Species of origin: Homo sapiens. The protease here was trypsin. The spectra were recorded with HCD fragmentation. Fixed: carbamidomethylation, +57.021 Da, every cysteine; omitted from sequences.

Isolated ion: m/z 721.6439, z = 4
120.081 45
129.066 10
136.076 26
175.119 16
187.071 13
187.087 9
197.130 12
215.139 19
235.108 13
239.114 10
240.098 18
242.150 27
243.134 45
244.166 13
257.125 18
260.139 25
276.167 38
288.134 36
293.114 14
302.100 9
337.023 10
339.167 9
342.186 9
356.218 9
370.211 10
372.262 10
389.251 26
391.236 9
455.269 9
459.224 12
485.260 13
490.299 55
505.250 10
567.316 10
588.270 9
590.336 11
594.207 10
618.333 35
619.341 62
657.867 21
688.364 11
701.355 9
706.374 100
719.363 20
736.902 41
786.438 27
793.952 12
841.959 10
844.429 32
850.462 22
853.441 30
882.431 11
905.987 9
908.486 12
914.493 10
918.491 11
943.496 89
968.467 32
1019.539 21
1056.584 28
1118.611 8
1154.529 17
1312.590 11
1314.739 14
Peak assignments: y2+ +PK at 244.166; y3+ +K at 372.262; y8+ at 918.491; y9+ +T at 1019.539; y10+ +V at 1118.611; y12+ +PV at 1314.739; y12++ at 657.867; y14++ +SA at 736.902; y15++ +V at 786.438; y16++ +Q at 850.462; y16+++ at 567.316; y17++ +Q at 914.493; b3+ +LPM at 342.186; b4+ +L at 455.269; b5+ +Y at 618.333; b7+ +PE at 844.429; b8+ +V at 943.496; b9+ +I at 1056.584; y4-H2O++ at 242.150; y16-NH3++ at 841.959; y17-NH3++ at 905.987; a5+ at 590.336; IQQ internal at 370.211; PMLY internal at 505.250; imm. Y at 136.076
What it could be:
- LPMLYPEVIQQVSAPVVTSTTQEKPK (confident)
Modifications: none
Precursor mass error: +0.1 ppm
Explained intensity: 38%
Bond coverage: 15 of 25
Taxon: Homo sapiens
Measured neutral mass: 2882.546 Da
Residues whose order the peaks leave open: L1-M3, P6-E7, S13-A14, P15-V16, S19-E23, P25-K26